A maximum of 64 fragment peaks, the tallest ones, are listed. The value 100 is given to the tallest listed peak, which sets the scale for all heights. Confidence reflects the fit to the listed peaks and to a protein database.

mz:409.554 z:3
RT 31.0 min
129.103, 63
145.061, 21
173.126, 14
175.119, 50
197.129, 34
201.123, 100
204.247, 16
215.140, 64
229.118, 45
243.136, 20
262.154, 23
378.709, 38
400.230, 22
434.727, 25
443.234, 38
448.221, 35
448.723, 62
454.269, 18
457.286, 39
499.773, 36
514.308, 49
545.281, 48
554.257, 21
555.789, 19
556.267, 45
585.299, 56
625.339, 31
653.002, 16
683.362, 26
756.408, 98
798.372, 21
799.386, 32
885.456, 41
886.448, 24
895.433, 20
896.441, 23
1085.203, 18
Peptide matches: {"VELEGGQGPGKR": 0.99}
Share of listed intensity explained: 49%
Bond coverage: 6 of 11
Observed mass: 1225.640 Da
Assigned peaks:
- y1+, 175.119
- a2+, 201.123
- int EL-CO, 215.140
- b2+, 229.118
- int EL, 243.136
- y8++, 378.709
- y9++, 443.234
- y4+, 457.286
- y10++, 499.773
- y5+, 514.308
- y11-NH3++, 555.789
- y6-NH3+, 625.339
- y8+, 756.408
- y9+, 885.456

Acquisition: The analysed material came from Mus musculus. Proteins were proteolysed with trypsin. Fragment spectra were generated by HCD and measured on Orbitrap Exploris 480.